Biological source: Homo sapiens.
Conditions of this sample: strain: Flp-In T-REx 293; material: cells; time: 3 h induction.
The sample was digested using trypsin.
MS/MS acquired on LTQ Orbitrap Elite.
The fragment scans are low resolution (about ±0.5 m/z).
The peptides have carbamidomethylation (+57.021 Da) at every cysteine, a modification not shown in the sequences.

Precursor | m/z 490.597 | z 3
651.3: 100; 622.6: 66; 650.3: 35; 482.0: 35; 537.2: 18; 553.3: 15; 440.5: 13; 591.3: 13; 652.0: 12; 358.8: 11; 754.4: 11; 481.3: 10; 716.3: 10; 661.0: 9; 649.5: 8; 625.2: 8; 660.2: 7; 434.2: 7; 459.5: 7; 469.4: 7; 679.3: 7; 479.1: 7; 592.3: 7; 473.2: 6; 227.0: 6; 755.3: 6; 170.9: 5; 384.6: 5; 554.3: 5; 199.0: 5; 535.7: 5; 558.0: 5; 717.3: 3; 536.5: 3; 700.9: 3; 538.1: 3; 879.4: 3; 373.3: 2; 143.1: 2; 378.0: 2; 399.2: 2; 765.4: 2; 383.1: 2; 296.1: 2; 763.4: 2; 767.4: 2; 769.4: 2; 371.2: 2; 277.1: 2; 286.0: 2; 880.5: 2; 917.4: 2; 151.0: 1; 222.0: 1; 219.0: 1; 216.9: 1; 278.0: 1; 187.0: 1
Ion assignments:
y4: 482.0
y5 +A: 553.3
y6 +Y: 716.3
y6^2: 358.8
y7 +Y: 879.4
y7^2: 440.5
b5: 591.3
b5^2: 296.1
b6 +Y: 754.4
b7 +Y: 917.4
b11-H2O^2: 651.3
b11-NH3^2: 652.0
a4: 434.2
y5 13C: 554.3
b5 13C: 592.3
y6 13C: 717.3
b6 13C: 755.3
y7 13C: 880.5
Candidate: K(+4)SEIEYYAM(ox)LAK(+4) (prob. 0.95)
Formula: C66H96[2H]8N14O21S
Theoretical neutral mass: 1468.7723 Da
Protein: Large ribosomal subunit protein eL30 (RPL30, P62888)
Position in protein: 57-68
Taxon: Homo sapiens
Neutral mass: 1468.769 Da
Order not fixed by the main ion series: K1-E5, M9-K12